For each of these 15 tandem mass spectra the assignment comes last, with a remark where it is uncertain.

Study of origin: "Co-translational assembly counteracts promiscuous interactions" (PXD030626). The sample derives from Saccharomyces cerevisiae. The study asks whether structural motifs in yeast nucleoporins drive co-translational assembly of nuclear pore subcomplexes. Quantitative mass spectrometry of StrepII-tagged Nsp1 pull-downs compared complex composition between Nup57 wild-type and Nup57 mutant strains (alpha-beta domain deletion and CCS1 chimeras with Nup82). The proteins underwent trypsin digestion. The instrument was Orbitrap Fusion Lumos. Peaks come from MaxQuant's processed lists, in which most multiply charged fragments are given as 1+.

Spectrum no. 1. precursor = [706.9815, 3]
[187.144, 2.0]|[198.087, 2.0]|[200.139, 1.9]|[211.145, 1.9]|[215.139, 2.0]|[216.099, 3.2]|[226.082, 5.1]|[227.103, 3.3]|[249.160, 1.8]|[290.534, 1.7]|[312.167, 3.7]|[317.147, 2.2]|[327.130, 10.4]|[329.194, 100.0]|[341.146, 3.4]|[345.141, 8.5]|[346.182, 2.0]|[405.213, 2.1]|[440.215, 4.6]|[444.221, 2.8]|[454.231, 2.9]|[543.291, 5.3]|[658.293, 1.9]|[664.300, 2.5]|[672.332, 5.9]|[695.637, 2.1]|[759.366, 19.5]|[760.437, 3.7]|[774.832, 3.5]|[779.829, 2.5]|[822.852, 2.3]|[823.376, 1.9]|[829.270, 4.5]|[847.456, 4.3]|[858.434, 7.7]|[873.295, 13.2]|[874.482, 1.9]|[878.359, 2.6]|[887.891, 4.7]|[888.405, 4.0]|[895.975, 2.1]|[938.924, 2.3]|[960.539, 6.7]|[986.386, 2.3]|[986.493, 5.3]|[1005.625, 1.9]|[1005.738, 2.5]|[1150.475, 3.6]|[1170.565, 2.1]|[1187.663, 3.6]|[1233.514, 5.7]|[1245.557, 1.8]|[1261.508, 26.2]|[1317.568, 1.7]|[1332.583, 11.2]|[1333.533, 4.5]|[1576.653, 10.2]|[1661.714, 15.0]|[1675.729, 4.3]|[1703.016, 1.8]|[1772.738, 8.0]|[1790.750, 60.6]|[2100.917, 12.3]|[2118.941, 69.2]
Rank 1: S[Phospho]NTLFDDIFQVSEVDPGR
Est. probability: 0.80
Also possible: SNT[Phospho]LFDDIFQVSEVDPGR - 0.15
Observed mass: 2117.923 Da
Fragment matches (best match): 329.19 -> y3, 444.22 -> y4, 543.29 -> y5, 672.33 -> y6, 759.37 -> y7, 858.43 -> y8, 986.49 -> y9, 873.30 -> b7, 986.39 -> b8, 1261.51 -> b10, 1576.65 -> b13, 1675.73 -> b14, 1790.75 -> b15, 312.17 -> y3-NH3, 888.41 -> b8-H3PO4, 1772.74 -> b15-H2O, 1233.51 -> a10, 2118.94 -> precursor, 187.14 -> internal TL-CO, 198.09 -> internal NT-H2O, 215.14 -> internal TL, 216.10 -> internal NT

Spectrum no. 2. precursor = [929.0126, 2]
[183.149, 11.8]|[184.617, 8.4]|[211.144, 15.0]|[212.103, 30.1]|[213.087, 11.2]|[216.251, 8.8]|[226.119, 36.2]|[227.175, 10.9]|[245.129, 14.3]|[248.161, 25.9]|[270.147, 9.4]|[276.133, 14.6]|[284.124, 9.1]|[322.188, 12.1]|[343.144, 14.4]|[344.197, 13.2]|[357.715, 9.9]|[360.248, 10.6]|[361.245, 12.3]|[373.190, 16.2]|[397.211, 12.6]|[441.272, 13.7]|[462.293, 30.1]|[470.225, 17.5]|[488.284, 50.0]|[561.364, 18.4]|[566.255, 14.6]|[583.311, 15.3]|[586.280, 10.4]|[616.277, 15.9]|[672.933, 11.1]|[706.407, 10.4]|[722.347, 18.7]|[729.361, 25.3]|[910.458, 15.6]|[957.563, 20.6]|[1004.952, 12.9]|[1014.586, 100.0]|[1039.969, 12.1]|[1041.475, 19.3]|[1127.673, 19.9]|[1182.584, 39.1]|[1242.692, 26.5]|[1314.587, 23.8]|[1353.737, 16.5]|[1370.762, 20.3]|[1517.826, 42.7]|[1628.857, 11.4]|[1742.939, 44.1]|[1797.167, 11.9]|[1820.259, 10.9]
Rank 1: LPQFQDLGPADLVTLTK selected as M+1
Est. probability: 0.99
Elemental formula: C85H138N20O26
Bond coverage: 13 of 16
Observed mass: 1856.011 Da (M+1 peak)
Fragment matches: 248.16 -> y2, 361.25 -> y3, 462.29 -> y4, 561.36 -> y5, 957.56 -> y9, 1014.59 -> y10, 1127.67 -> y11, 1242.69 -> y12, 1370.76 -> y13, 1517.83 -> y14, 1742.94 -> y16, 211.14 -> b2, 729.36 -> b6, 1182.58 -> b11, 1353.74 -> y13-NH3, 1628.86 -> y15-NH3, 183.15 -> a2, 226.12 -> internal PQ, 276.13 -> internal QF, 284.12 -> internal PAD, 373.19 -> internal PQF, 397.21 -> internal PADL, 616.28 -> internal PQFQD

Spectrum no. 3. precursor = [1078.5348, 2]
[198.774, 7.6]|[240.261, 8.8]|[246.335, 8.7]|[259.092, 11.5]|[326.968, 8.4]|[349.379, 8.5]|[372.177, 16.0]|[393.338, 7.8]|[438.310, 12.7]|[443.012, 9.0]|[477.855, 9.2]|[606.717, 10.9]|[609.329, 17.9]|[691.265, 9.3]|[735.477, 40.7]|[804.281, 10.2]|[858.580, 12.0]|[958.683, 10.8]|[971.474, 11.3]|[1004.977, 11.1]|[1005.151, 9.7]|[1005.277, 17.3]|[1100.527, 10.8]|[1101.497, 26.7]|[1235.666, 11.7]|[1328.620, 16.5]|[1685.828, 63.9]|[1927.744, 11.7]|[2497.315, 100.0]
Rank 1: EEIVPLFQVAWNDAANPDK
Est. probability: 0.90
Elemental formula: C98H146N24O31
Precursor mass error: -1.6 ppm
Bond coverage: 5 of 18
Observed mass: 2155.055 Da
Fragment matches: 1101.50 -> y10, 1328.62 -> y12, 1685.83 -> y15, 259.09 -> b2, 372.18 -> b3

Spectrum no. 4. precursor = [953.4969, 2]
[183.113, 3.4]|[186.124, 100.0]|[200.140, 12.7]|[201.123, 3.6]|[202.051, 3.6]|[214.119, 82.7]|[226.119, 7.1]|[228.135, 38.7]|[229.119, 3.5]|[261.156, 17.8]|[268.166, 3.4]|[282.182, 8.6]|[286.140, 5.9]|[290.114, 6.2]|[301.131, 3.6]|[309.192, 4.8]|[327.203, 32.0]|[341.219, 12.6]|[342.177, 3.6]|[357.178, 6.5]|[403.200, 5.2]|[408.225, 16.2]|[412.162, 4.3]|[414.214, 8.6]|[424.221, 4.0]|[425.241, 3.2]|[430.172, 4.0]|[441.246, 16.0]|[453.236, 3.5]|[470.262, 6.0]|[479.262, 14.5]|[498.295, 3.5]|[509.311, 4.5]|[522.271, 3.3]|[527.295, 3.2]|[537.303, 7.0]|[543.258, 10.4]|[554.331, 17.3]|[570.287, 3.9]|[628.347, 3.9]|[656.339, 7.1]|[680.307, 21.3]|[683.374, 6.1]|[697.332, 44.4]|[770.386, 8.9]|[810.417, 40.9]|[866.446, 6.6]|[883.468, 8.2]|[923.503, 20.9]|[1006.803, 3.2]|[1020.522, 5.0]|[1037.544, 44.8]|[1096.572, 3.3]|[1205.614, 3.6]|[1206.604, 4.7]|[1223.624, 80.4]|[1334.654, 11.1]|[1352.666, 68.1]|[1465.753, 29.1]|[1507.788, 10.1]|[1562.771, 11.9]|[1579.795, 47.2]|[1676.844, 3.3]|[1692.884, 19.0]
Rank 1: NVINLEWNLIW[Dioxidation]AFNK
Est. probability: 0.90
Elemental formula: C90H132N22O24
Precursor mass error: +0.4 ppm
Bond coverage: 12 of 14
Observed mass: 1904.979 Da
Fragment matches: 261.16 -> y2, 408.23 -> y3, 479.26 -> y4, 697.33 -> y5, 810.42 -> y6, 923.50 -> y7, 1037.54 -> y8, 1223.62 -> y9, 1352.67 -> y10, 1465.75 -> y11, 1579.80 -> y12, 1692.88 -> y13, 214.12 -> b2, 327.20 -> b3, 441.25 -> b4, 554.33 -> b5, 683.37 -> b6, 1096.57 -> b9, 680.31 -> y5-NH3, 1020.52 -> y8-NH3, 1206.60 -> y9-NH3, 1334.65 -> y10-H2O, 1562.77 -> y12-NH3, 309.19 -> b3-H2O, 424.22 -> b4-NH3, 537.30 -> b5-NH3, 186.12 -> a2, 200.14 -> internal IN-CO, 228.14 -> internal IN, 290.11 -> internal W[Dioxidation]A, 301.13 -> internal WN, 341.22 -> internal INL, 357.18 -> internal NLE, 403.20 -> internal IW[Dioxidation]A, 412.16 -> internal EWN-H2O, 414.21 -> internal WNL, 430.17 -> internal EWN, 470.26 -> internal INLE, 527.30 -> internal WNLI, 543.26 -> internal NLEW

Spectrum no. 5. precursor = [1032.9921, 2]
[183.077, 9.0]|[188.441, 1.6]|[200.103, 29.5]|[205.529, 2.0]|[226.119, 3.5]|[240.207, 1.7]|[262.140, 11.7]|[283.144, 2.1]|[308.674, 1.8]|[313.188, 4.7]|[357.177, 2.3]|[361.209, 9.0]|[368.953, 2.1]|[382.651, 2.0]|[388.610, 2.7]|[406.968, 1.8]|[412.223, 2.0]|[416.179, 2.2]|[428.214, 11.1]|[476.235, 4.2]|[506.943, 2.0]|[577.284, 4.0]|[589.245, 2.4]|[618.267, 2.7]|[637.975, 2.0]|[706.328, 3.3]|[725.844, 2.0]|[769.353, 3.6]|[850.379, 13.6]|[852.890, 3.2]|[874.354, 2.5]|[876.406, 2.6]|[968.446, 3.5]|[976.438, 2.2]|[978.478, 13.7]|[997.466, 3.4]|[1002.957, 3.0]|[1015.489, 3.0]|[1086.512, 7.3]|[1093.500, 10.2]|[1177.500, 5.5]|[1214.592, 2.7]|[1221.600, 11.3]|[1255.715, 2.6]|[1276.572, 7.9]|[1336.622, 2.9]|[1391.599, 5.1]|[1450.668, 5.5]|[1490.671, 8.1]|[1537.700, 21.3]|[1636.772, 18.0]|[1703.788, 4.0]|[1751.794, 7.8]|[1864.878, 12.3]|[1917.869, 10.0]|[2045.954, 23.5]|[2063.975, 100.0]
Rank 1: AQLDVSNDKDKGSETDVDK selected as M+1
Est. probability: 0.99
Elemental formula: C83H138N24O37
Bond coverage: 16 of 18
Observed mass: 2063.970 Da (M+1 peak)
Fragment matches: 262.14 -> y2, 361.21 -> y3, 476.24 -> y4, 577.28 -> y5, 706.33 -> y6, 850.38 -> y8, 978.48 -> y9, 1093.50 -> y10, 1221.60 -> y11, 1336.62 -> y12, 1450.67 -> y13, 725.84 -> y13++, 1537.70 -> y14, 769.35 -> y14++, 1636.77 -> y15, 1751.79 -> y16, 876.41 -> y16++, 1864.88 -> y17, 200.10 -> b2, 313.19 -> b3, 428.21 -> b4, 1086.51 -> b10, 1214.59 -> b11, 1703.79 -> b16, 1917.87 -> b18, 183.08 -> b2-NH3, 2063.98 -> precursor, 357.18 -> internal QLD, 416.18 -> internal DVSN

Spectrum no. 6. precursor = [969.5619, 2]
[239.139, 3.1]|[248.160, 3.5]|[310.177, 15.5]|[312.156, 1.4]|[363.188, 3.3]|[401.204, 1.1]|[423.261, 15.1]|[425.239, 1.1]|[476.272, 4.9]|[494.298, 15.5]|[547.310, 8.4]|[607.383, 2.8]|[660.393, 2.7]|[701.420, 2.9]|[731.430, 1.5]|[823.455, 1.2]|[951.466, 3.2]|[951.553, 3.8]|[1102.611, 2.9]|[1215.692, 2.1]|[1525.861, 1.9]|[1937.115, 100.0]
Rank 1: ILAPVDIIGGSSIPVTVASK selected as M+1
Est. probability: 0.60
Observed mass: 1937.109 Da (M+1 peak)
Fragment matches: 701.42 -> y7, 1102.61 -> y12, 1215.69 -> y13, 1525.86 -> y16-NH3

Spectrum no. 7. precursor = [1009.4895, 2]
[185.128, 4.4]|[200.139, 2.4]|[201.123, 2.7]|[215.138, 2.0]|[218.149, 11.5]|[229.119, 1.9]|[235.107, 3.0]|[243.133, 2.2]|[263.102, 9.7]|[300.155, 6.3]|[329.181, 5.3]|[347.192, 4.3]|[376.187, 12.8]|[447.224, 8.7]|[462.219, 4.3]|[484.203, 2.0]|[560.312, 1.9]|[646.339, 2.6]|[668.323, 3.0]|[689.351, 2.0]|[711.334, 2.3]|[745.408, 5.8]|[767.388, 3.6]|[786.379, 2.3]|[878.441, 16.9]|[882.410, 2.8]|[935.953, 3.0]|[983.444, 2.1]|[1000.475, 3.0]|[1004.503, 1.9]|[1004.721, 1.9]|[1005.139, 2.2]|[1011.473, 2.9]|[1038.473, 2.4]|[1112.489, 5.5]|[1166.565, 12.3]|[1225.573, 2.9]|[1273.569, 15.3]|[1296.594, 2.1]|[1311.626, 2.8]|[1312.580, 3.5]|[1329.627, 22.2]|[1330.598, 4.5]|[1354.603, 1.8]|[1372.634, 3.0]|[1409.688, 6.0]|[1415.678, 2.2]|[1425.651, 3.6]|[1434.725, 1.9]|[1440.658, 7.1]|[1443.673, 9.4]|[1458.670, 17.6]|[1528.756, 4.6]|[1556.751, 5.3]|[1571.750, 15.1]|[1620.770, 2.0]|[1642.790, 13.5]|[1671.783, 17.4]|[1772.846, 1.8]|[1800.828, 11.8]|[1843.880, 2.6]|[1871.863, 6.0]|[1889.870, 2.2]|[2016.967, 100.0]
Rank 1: FDLALEYGNLDVALDEAK + a sodium ion in place of a proton (+21.982 Da) (site open)
Est. probability: 0.90
Observed mass: 2016.964 Da
Fragment matches: 218.15 -> y2, 347.19 -> y3, 462.22 -> y4, 646.34 -> y6, 745.41 -> y7, 882.41 -> y8, 1166.57 -> y11, 1329.63 -> y12, 1458.67 -> y13, 1571.75 -> y14, 786.38 -> y14++, 1642.79 -> y15, 878.44 -> y16++, 935.95 -> y17++, 263.10 -> b2, 376.19 -> b3, 447.22 -> b4, 560.31 -> b5, 689.35 -> b6, 1273.57 -> b11, 1372.63 -> b12, 1443.67 -> b13, 1556.75 -> b14, 1671.78 -> b15, 1800.83 -> b16, 1871.86 -> b17, 200.14 -> y2-H2O, 201.12 -> y2-NH3, 329.18 -> y3-H2O, 1311.63 -> y12-H2O, 1440.66 -> y13-H2O, 1425.65 -> b13-H2O, 235.11 -> a2, 1415.68 -> a13, 1528.76 -> a14, 1843.88 -> a17, 1000.48 -> precursor-H2O++, 185.13 -> internal LA, 215.14 -> internal LE-CO, 229.12 -> internal DL, 243.13 -> internal LE, 300.16 -> internal DLA

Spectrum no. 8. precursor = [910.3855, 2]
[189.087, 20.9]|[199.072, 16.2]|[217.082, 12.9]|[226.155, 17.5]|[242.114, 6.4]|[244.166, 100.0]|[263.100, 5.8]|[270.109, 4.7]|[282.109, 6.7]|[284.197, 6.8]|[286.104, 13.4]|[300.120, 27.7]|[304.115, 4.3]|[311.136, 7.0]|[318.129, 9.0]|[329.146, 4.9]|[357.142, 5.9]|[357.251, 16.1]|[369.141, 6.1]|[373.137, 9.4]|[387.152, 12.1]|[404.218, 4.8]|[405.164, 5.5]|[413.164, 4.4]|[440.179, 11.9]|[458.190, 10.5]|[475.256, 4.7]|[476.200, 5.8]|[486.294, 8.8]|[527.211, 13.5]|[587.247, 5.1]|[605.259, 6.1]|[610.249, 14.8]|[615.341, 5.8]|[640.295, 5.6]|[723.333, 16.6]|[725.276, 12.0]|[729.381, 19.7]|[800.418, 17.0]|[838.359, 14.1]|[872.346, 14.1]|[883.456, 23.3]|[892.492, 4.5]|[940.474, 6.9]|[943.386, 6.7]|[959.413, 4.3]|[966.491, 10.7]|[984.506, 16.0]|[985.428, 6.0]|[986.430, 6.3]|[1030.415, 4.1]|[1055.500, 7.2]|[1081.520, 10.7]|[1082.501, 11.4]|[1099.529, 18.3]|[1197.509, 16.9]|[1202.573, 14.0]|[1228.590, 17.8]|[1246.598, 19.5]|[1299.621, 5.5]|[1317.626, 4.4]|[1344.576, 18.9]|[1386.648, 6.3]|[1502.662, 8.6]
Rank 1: TSESAFDTT[Phospho]ANEEIPK
Est. probability: 0.85
Also possible: TSESAFDT[Phospho]TANEEIPK - 0.10
Elemental formula: C73H115N18O34P
Precursor mass error: +0.2 ppm
Bond coverage: 11 of 15
Observed mass: 1818.756 Da
Fragment matches (best match): 244.17 -> y2, 357.25 -> y3, 486.29 -> y4, 615.34 -> y5, 729.38 -> y6, 800.42 -> y7, 1197.51 -> y10, 1344.58 -> y11, 189.09 -> b2, 318.13 -> b3, 405.16 -> b4, 476.20 -> b5, 226.16 -> y2-H2O, 883.46 -> y8-H3PO4, 984.51 -> y9-H3PO4, 1099.53 -> y10-H3PO4, 1246.60 -> y11-H3PO4, 1317.63 -> y12-H3PO4, 300.12 -> b3-H2O, 387.15 -> b4-H2O, 458.19 -> b5-H2O, 605.26 -> b6-H2O, 199.07 -> internal SE-H2O, 217.08 -> internal SE, 286.10 -> internal SES-H2O, 304.12 -> internal SES, 373.14 -> internal NEE

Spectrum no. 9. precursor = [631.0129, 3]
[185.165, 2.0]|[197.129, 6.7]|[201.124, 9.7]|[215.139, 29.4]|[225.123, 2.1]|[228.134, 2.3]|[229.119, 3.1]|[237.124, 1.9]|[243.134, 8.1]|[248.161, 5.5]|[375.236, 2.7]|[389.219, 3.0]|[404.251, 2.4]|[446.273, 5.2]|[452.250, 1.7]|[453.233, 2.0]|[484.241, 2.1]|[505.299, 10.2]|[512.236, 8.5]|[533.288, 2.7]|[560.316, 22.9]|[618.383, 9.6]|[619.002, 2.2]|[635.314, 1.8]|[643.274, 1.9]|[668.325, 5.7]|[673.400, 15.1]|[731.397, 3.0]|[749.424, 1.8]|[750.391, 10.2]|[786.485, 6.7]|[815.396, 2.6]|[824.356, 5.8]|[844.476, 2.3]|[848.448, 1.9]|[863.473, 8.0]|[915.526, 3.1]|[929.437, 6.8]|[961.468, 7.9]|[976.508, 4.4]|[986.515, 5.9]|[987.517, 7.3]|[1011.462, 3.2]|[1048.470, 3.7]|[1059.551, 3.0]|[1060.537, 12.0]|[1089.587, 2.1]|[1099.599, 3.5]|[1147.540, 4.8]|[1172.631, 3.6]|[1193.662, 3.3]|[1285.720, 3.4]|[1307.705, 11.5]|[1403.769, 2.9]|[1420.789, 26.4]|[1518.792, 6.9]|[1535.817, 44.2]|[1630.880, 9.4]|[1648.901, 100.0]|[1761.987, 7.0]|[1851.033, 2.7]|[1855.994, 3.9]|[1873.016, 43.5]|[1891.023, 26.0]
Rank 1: no reliable match
Observed mass: 1890.017 Da

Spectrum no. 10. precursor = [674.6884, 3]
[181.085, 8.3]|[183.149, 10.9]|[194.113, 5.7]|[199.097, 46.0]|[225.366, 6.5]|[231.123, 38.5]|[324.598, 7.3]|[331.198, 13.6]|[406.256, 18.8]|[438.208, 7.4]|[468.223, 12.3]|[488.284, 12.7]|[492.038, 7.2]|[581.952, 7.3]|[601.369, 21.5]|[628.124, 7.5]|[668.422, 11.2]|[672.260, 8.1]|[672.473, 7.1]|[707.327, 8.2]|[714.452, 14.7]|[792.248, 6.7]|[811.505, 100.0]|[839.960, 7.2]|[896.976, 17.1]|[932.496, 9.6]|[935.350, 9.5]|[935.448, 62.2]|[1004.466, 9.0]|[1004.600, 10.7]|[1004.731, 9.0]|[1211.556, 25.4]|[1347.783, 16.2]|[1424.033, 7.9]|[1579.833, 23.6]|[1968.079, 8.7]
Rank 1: TGANVIEIDFEPLLELAR with a sodium ion in place of a proton (+21.982 Da) (unlocalised)
Est. probability: 0.90
Observed mass: 2021.043 Da
Fragment matches: 488.28 -> y4, 601.37 -> y5, 714.45 -> y6, 811.51 -> y7, 406.26 -> y7++, 1579.83 -> y13, 839.96 -> y14++, 896.98 -> y15++, 932.50 -> y16++, 707.33 -> b7, 935.45 -> b9, 1211.56 -> b11

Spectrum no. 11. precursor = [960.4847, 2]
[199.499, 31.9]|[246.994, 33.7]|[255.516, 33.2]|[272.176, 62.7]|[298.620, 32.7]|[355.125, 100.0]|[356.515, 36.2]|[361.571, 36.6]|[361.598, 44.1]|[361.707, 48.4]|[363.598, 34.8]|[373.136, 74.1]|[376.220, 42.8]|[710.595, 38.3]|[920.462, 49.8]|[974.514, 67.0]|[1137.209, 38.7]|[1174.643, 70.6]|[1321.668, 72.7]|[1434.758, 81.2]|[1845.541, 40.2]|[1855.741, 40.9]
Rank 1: EENILM[Oxidation]SIEQLLN[Deamidated]GATK
Est. probability: 0.85
Elemental formula: C81H138N20O31S
Precursor mass error: -0.5 ppm
Bond coverage: 6 of 16
Observed mass: 1918.955 Da
Fragment matches: 376.22 -> y4, 974.51 -> y9, 1174.64 -> y11, 1321.67 -> y12, 1434.76 -> y13, 373.14 -> b3, 355.13 -> b3-H2O

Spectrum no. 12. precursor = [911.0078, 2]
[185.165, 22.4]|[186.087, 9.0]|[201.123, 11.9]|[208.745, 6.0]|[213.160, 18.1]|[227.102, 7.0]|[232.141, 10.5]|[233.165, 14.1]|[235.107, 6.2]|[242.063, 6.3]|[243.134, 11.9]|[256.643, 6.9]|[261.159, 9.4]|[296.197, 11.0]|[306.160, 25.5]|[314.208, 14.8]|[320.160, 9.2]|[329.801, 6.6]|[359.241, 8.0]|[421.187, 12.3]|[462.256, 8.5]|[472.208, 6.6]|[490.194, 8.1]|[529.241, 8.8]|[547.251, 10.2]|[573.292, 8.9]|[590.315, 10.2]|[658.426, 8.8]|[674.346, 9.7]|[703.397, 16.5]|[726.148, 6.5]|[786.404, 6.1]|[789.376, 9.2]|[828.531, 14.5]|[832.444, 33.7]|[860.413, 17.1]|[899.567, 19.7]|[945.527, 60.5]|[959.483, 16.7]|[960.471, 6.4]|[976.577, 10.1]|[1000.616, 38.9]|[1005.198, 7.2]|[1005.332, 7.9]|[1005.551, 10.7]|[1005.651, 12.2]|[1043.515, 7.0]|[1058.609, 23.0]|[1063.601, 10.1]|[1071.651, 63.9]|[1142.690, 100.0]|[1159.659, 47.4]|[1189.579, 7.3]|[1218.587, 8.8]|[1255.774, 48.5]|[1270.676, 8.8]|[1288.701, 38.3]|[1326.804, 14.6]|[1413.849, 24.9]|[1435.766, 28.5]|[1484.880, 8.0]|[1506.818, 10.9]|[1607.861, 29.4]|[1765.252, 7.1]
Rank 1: VITAFETIIELQDSLK selected as M+1
Est. probability: 0.99
Elemental formula: C83H138N18O27
Bond coverage: 11 of 15
Observed mass: 1820.001 Da (M+1 peak)
Fragment matches: 462.26 -> y4, 590.32 -> y5, 703.40 -> y6, 832.44 -> y7, 945.53 -> y8, 1058.61 -> y9, 1159.66 -> y10, 1288.70 -> y11, 1435.77 -> y12, 1506.82 -> y13, 1607.86 -> y14, 213.16 -> b2, 314.21 -> b3, 573.29 -> y5-NH3, 296.20 -> b3-H2O, 185.17 -> a2, 320.16 -> internal TAF

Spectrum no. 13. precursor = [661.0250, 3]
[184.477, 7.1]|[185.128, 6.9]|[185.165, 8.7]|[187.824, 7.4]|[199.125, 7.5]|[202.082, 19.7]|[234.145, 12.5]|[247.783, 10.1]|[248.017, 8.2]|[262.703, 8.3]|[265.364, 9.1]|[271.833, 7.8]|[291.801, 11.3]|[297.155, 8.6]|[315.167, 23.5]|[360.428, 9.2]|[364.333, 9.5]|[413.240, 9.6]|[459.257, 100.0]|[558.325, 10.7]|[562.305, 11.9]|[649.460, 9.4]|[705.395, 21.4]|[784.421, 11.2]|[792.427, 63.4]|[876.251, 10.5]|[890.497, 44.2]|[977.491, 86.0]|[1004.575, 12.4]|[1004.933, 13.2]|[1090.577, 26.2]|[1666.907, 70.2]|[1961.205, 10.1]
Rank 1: NSIVEALIDIVSFVPQSK + a sodium ion in place of a proton (+21.982 Da) (site open)
Est. probability: 0.90
Observed mass: 1980.053 Da
Fragment matches: 234.15 -> y2, 459.26 -> y4, 558.33 -> y5, 705.40 -> y6, 792.43 -> y7, 1004.58 -> y9, 784.42 -> y14++, 1666.91 -> y15, 890.50 -> y16++, 202.08 -> b2, 315.17 -> b3, 977.49 -> b9, 1090.58 -> b10, 297.16 -> b3-H2O, 185.13 -> internal AL, 413.24 -> internal ALID

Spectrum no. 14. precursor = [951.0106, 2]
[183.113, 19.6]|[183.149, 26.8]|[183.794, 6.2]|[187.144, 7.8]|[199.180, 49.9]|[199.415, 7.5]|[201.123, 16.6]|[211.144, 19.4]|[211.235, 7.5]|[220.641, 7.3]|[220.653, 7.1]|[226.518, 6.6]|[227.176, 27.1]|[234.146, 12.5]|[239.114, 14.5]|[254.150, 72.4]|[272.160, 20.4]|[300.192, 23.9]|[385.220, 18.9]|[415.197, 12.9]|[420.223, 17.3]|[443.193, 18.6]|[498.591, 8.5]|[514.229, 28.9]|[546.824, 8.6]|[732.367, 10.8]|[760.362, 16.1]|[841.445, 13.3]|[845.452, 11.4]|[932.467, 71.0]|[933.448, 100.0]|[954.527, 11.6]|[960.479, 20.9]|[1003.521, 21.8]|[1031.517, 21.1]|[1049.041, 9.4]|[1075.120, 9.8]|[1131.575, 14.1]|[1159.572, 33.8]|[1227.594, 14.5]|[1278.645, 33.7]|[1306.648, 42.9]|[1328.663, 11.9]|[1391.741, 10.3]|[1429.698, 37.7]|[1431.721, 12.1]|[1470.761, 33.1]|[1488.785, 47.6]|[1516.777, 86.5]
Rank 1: LSALPIFQAS[Formyl]LSASQSPR
Est. probability: 0.60
Also possible: LSALPIFQASLSAS[Formyl]QSPR - 0.05; LSALPIFQASLS[Formyl]ASQSPR - 0.05; LSALPIFQASLSASQS[Formyl]PR - 0.05
Observed mass: 1900.007 Da
Fragment matches (best match): 732.37 -> y7, 845.45 -> y8, 960.48 -> y9, 1031.52 -> y10, 1159.57 -> y11, 1306.65 -> y12, 1516.78 -> y14, 201.12 -> b2, 272.16 -> b3, 183.11 -> b2-H2O, 254.15 -> b3-H2O

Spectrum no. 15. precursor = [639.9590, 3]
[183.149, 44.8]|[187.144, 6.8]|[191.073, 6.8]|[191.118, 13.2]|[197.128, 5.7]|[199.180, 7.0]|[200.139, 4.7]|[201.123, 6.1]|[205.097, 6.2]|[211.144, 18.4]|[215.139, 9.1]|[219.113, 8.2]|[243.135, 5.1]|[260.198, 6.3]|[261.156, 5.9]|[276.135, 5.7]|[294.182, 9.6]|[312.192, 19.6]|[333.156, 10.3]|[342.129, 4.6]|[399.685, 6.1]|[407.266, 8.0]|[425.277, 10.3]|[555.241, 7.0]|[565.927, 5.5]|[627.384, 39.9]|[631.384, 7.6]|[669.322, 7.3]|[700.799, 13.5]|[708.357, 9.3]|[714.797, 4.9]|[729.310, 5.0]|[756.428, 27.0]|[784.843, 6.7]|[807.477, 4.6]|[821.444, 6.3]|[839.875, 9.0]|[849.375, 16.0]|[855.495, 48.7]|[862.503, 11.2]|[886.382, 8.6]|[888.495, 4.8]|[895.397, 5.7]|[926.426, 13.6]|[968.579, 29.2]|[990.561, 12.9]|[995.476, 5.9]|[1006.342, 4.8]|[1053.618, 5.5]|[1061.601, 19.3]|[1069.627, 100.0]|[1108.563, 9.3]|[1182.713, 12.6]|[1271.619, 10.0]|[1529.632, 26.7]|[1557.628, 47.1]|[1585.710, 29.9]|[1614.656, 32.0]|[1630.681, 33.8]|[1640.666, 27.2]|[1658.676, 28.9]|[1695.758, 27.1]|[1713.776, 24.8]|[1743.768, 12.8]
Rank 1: no confident match
Observed mass: 1916.855 Da